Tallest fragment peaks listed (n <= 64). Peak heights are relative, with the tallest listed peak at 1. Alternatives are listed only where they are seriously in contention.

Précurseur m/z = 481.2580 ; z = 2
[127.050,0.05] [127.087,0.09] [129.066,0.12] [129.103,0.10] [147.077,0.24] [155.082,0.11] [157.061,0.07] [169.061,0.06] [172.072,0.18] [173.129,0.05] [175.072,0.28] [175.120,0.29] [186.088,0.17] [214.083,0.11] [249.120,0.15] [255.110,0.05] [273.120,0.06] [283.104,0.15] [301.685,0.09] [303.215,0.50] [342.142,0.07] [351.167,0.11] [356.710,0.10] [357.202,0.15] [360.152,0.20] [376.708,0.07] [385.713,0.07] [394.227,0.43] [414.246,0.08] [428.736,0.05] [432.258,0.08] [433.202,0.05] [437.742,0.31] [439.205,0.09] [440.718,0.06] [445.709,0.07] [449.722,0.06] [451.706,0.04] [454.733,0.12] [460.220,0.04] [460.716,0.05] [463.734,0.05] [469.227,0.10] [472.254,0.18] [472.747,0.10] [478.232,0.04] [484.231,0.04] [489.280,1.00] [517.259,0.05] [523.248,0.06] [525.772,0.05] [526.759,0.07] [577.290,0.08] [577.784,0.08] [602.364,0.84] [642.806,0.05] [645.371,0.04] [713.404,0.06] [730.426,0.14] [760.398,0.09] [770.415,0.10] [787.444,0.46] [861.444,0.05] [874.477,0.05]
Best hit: SSGQLGEKR
ID confidence: 0.99
PTMs: none
Elemental formula: C38H68N14O15
Mass error: +2.7 ppm
Share of listed intensity explained: 70%
Cleavages seen: 8 of 8
From protein: Inhibitory synaptic factor 2A (INSYN2A, Q6ZSG2)
Residues: 65-73
Species: Homo sapiens
Neutral mass: 960.501 Da
Residues the ladder does not order: none
Matched peaks: 147.077 a2, 157.061 b2-H2O, 175.072 b2, 175.120 y1, 186.088 internal GQ, 214.083 b3-H2O, 255.110 internal SGQ-H2O, 273.120 internal SGQ, 301.685 y5++, 303.215 y2, 342.142 b4-H2O, 356.710 y6-H2O++, 357.202 y6-NH3++, 360.152 b4, 385.713 y7-NH3++, 394.227 y7++, 414.246 y3-H2O, 428.736 y8-H2O++, 432.258 y3, 437.742 y8++, 472.254 prec-H2O++, 472.747 prec-NH3++, 489.280 y4, 602.364 y5, 730.426 y6, 770.415 y7-NH3, 787.444 y7, 874.477 y8

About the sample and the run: Derived from Homo sapiens. The method of fragmentation was HCD.